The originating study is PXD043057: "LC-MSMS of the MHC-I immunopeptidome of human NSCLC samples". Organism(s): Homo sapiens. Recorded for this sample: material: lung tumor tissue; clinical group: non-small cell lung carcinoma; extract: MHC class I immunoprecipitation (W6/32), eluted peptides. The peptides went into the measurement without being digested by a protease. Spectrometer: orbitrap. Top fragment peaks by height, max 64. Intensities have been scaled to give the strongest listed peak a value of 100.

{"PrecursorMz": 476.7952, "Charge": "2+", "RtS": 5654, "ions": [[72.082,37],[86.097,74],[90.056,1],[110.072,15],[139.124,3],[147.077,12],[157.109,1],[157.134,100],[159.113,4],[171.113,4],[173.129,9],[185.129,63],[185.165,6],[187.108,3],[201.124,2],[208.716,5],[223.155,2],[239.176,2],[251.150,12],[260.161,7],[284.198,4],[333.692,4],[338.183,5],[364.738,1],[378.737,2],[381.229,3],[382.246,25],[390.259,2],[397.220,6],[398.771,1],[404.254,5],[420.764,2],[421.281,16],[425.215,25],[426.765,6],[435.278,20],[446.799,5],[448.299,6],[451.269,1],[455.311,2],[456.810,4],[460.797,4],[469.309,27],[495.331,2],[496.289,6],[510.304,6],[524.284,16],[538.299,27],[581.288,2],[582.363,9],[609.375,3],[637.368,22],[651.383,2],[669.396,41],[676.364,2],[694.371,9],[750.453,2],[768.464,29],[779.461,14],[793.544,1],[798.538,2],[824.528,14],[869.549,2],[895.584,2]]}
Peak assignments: a2+ = 157.134 | immonium L/I = 86.097 | b2+ = 185.129 | y6+ = 669.396 | immonium V = 72.082 | y7+ = 768.464 | y3+ = 382.246 | internal SSLH = 425.215 | immonium H = 110.072 | internal LH = 251.150 | y5+ = 582.363 | internal SL-CO = 173.129 | internal SLH = 338.183 | b3+ = 284.198 | internal VS-CO = 159.113 | internal VS = 187.108 | internal LH-CO = 223.155 | internal SL = 201.124 | y6-H2O+ = 651.383 | y7-H2O+ = 750.453 | y4+ = 495.331 | internal SLHL = 451.269
Ranked matches: {"ALVSSLHLL": "99%"}
Molecular formula: C44H77N11O12; Monoisotopic mass: 951.5753 Da; Precursor error: +0.6 ppm; Bond coverage: 5 of 8; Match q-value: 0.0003; Taxon: Homo sapiens